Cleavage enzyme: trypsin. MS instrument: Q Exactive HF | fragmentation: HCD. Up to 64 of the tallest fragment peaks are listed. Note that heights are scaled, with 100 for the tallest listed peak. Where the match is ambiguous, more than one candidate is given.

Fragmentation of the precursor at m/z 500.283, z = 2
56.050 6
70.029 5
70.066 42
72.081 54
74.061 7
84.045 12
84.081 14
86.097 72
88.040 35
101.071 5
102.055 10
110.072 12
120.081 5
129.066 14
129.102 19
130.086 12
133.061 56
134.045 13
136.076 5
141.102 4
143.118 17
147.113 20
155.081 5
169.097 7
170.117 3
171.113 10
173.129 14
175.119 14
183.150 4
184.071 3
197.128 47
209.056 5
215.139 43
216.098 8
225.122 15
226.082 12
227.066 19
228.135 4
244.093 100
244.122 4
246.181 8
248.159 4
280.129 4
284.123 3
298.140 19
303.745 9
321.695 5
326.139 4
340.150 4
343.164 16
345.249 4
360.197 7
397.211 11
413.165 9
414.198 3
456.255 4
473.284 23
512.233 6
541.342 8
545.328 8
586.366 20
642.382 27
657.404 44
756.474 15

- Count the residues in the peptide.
  It contains 9 residues.

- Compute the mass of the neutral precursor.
  By the relation M = (m/z − 1.00728) × 2, M is 998.551 Da.

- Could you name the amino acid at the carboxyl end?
  That is arginine (R).

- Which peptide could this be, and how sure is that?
  DQVAILNAR - 99%

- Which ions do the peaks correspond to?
  175.119 is y1; 360.197 is y3; 473.284 is y4; 586.366 is y5; 657.404 is y6; 756.474 is y7; 244.093 is b2; 343.164 is b3; 414.198 is b4; 456.255 is y4-17; 226.082 is b2-18; 227.066 is b2-17; 88.040 is a1; 216.098 is a2; 143.118 is int VA-28; 171.113 is int VA; 228.135 is int QV; 72.081 is V immonium; 84.045 is Q-17 immonium; 86.097 is L/I immonium; 101.071 is Q immonium

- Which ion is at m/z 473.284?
  Ion y4 is the peak at m/z 473.284: the last 4 residues (LNAR), charge 1+.